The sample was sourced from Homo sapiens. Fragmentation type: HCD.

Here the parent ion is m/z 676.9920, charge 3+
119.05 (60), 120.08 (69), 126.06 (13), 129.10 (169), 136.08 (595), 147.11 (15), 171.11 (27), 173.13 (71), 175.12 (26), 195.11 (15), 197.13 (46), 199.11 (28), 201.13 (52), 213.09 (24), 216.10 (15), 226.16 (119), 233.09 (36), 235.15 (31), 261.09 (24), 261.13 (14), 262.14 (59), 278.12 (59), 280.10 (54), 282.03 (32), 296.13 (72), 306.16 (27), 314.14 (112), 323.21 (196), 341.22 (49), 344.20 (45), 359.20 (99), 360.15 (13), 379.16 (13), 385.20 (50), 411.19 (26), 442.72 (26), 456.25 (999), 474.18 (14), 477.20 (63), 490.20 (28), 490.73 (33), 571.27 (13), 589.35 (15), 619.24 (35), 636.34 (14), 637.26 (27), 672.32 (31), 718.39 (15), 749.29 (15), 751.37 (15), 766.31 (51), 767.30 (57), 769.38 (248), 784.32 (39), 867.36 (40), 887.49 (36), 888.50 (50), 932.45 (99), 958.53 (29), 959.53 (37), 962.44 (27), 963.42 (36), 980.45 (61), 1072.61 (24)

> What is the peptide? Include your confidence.
YNTEEFITVYPTDPPKD
Reliability: 0.99

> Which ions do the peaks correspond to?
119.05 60 unknown
120.08 69 immonium F
126.06 13 unknown
129.10 169 unknown
136.08 595 immonium Y
147.11 15 unknown
171.11 27 internal PT-CO
173.13 71 internal TV-CO
175.12 26 unknown
195.11 15 internal PP
197.13 46 unknown
199.11 28 internal PT
201.13 52 internal TV
213.09 24 internal DP
216.10 15 internal NT
226.16 119 internal PK
233.09 36 unknown
235.15 31 unknown
261.09 24 b2-NH3
261.13 14 internal YP
262.14 59 y2
278.12 59 b2
280.10 54 unknown
282.03 32 unknown
296.13 72 internal PTD-H2O
306.16 27 unknown
314.14 112 internal PTD
323.21 196 internal PPK
341.22 49 unknown
344.20 45 unknown
359.20 99 y3
360.15 13 internal TEE
379.16 13 b3
385.20 50 y7^2
411.19 26 internal PTDP
442.72 26 unknown
456.25 999 y4
474.18 14 internal NTEE
477.20 63 internal YPTD
490.20 28 b4-H2O
490.73 33 unknown
571.27 13 y5
589.35 15 unknown
619.24 35 b5-H2O
636.34 14 internal PTDPPK
637.26 27 b5
672.32 31 y6
718.39 15 unknown
749.29 15 unknown
751.37 15 y7-H2O
766.31 51 b6-H2O
767.30 57 b6-NH3
769.38 248 y7
784.32 39 b6
867.36 40 unknown
887.49 36 unknown
888.50 50 unknown
932.45 99 y8
958.53 29 unknown
959.53 37 unknown
962.44 27 unknown
963.42 36 unknown
980.45 61 b8-H2O
1072.61 24 unknown

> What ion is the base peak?
m/z 456.25 represents y4, namely the last 4 residues (PPKD), charge 1+.

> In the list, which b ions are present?
b2, b3, b5 and b6.